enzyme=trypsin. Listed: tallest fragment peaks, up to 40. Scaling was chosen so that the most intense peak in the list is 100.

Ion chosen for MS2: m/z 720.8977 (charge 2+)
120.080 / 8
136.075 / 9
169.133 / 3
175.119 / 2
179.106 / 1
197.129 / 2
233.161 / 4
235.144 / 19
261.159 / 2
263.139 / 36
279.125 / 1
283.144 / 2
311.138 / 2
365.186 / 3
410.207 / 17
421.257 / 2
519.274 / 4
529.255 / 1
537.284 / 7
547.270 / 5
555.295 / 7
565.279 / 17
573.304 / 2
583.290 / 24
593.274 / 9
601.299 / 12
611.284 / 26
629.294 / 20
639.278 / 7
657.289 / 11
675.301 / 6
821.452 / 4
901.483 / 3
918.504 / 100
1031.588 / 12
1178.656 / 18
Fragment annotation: 175.119 [y1 +R], 421.257 [y3 +FV], 821.452 [y7], 918.504 [y8 +P], 1031.588 [y9 +L], 1178.656 [y10 +F], 263.139 [b2 +VY], 410.207 [b3 +F], 901.483 [y8-NH3], 235.144 [a2], 169.133 [internal PV-CO], 197.129 [internal PV], 261.159 [internal FL], 283.144 [internal YF-CO], 311.138 [internal YF], 120.080 [imm. F], 136.075 [imm. Y]
ID: VYFLPVTAEFVR
ID confidence: firm
Close rivals: n/a
Mods: none | Chemical formula: C71H105N15O17 | Monoisotopic mass: 1439.7813 Da | Explained intensity: 59% | Backbone bonds with an ion: 6 of 11 | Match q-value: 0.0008